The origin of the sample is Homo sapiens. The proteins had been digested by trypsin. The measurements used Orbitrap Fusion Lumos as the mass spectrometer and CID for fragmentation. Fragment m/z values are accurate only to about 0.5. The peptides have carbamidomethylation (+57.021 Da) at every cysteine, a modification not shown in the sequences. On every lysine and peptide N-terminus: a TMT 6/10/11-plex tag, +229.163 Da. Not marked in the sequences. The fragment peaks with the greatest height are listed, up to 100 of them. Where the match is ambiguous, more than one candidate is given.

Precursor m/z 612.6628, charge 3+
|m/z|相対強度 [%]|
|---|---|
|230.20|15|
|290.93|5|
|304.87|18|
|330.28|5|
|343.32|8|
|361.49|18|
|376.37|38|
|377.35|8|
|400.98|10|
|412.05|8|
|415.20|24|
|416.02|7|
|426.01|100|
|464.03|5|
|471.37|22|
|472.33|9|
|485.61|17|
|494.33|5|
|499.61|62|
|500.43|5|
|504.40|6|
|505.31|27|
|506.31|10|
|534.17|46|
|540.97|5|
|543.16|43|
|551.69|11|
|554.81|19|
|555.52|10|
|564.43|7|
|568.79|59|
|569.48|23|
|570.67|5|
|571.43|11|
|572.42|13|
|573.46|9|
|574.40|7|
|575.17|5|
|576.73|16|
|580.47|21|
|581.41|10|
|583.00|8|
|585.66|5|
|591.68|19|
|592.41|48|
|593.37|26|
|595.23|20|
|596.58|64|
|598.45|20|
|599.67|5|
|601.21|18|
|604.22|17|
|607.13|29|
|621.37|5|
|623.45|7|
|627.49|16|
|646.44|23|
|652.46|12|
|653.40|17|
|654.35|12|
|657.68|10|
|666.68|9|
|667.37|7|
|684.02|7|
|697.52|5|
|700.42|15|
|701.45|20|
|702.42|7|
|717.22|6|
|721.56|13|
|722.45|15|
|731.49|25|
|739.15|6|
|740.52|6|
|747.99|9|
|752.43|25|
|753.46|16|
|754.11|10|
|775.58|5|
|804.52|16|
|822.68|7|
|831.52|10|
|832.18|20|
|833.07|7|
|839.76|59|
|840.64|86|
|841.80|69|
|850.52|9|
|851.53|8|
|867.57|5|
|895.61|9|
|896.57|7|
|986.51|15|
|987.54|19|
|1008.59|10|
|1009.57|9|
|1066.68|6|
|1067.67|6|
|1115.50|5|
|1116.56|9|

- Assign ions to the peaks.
  y1 = 376.37, y2 = 505.31, y3 = 592.41, y4 = 752.43, y6 = 986.51, y7 = 1115.50, b1 = 343.32, b2 = 471.37, b3^2 = 304.87, b4 = 721.56, b4^2 = 361.49, b5 = 850.52, b5^2 = 426.01, b6^2 = 499.61, b7^2 = 543.16, b9^2 = 666.68, b7-H2O = 1066.68, a3 = 580.47, y1 M+1 = 377.35, b2 M+1 = 472.33, y2 M+1 = 506.31

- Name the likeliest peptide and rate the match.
  IQHLEFSCSEK (very strong, 99%)